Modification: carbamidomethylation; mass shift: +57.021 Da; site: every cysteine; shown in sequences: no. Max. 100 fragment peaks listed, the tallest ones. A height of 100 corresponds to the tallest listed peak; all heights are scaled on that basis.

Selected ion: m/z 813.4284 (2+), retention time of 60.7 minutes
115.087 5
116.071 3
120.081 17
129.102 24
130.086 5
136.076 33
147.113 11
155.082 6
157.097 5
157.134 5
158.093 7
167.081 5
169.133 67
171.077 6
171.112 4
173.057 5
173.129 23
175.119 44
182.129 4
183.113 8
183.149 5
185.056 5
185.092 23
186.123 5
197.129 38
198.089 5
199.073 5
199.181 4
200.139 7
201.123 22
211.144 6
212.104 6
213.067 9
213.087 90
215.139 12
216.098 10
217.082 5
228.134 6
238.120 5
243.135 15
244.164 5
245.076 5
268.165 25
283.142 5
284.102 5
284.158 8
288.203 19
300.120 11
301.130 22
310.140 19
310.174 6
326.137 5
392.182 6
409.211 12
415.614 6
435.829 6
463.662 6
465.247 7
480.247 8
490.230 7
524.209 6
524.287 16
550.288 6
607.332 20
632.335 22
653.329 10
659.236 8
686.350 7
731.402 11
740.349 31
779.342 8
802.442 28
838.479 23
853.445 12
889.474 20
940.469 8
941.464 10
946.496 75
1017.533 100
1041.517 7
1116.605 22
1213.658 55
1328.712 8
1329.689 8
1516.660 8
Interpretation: LSPDPVAGSAVSQELR 99%
Modifications: none; Explained intensity: 45%; Backbone bonds with an ion: 11 of 15; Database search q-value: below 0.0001; Precursor neutral mass: 1624.842 Da; Stretches of unproven order: L1-S2, P3-D4, S12-E14
Identified fragments:
- 158.093: y1-NH3
- 173.129: a2
- 175.119: y1
- 183.113: b2-H2O
- 198.089: internal AGS-H2O
- 201.123: b2
- 216.098: internal AGS
- 228.134: internal VAG
- 268.165: internal PVA
- 288.203: y2
- 300.120: internal SPD
- 310.140: internal PDP
- 409.211: internal PDPV
- 480.247: internal PDPVA
- 550.288: y11-NH3²⁺
- 607.332: y12²⁺
- 632.335: y5
- 731.402: y6
- 802.442: y7
- 889.474: y8
- 946.496: y9
- 1017.533: y10
- 1116.605: y11
- 1213.658: y12

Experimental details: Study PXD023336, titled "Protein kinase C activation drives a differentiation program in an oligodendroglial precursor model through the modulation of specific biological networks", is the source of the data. The material is from Homo sapiens. The sample: strain: MO3.13 oligodendroglial cell line; material: cells; treatment: untreated control; medium: DMEM high glucose with 10% FBS. Enzyme used for proteolysis: trypsin. Fragmentation: HCD; instrument: Q Exactive.